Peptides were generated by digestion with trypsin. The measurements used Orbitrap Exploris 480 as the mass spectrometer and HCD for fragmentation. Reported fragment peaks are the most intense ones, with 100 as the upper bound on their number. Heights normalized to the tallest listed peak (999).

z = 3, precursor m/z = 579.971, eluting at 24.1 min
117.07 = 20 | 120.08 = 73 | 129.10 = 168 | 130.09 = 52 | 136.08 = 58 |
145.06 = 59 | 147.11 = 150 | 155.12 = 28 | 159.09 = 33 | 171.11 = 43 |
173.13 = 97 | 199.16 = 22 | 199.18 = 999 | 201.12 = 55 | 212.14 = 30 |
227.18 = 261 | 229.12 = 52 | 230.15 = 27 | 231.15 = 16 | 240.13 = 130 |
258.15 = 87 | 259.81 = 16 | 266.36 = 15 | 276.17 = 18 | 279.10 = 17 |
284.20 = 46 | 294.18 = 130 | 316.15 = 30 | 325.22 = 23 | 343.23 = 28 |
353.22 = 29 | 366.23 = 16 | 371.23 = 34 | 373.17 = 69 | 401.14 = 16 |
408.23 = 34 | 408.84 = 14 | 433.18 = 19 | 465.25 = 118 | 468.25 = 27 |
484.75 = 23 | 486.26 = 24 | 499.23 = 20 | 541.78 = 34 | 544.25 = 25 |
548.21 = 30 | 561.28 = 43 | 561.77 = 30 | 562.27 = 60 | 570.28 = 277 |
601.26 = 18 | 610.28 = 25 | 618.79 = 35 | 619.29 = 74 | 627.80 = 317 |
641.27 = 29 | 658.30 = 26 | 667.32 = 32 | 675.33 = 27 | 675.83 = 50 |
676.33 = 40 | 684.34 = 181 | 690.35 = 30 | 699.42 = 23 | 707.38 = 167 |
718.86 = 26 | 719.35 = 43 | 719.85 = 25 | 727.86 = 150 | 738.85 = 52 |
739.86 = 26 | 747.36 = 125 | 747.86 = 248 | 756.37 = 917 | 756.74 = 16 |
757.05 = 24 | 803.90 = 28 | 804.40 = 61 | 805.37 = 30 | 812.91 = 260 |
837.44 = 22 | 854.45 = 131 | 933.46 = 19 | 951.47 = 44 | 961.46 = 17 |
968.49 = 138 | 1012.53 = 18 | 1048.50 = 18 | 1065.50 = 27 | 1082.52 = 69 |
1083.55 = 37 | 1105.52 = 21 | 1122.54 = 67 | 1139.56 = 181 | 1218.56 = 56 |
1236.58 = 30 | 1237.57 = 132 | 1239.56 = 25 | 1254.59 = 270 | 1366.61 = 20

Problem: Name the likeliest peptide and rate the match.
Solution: {"ILGSIDGNNFKNGNFK": "secure"}

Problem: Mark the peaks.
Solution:
117.07,internal-GS-CO
120.08,imm. F
129.10,y1-H2O
130.09,y1-NH3
145.06,internal-GS
147.11,y1
171.11,internal-LG
173.13,internal-SI-CO
199.18,a2
201.12,internal-SI
227.18,b2
229.12,internal-ID
240.13,internal-LGS-H2O
258.15,internal-LGS
276.17,y2-H2O
284.20,b3
294.18,y2
316.15,internal-SID
343.23,a4
353.22,b4-H2O
371.23,b4
373.17,internal-GSID
401.14,internal-DGNN
408.23,y3
433.18,internal-GNNF
465.25,y4
484.75,y8^2
541.78,y9^2
561.77,y10-NH3^2
562.27,y5-NH3
570.28,y10^2
618.79,y11-H2O^2
619.29,y11-NH3^2
627.80,y11^2
675.83,y12-NH3^2
684.34,y12^2
690.35,y6-NH3
707.38,y6
718.86,y13-H2O^2
719.35,y13-H2O^2 isotope
727.86,y13^2
747.36,y14-H2O^2
747.86,y14-NH3^2
756.37,y14^2
803.90,y15-H2O^2
804.40,y15-NH3^2
812.91,y15^2
854.45,y7
951.47,y8-NH3
968.49,y8
1122.54,y10-NH3
1139.56,y10
1236.58,y11-H2O
1237.57,y11-NH3
1254.59,y11

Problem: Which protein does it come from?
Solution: Aspartate-semialdehyde dehydrogenase (asd, Q6LXG0, Methanococcus maripaludis), residues 215 to 230.

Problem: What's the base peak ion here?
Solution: m/z 199.18 is due to a2, that is, the first 2 residues (IL), charge 1+, minus CO.

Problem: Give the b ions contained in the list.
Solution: b2, b3 and b4.

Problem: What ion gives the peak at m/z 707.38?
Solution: That's y6 at m/z 707.38, in other words the last 6 residues (KNGNFK), charge 1+.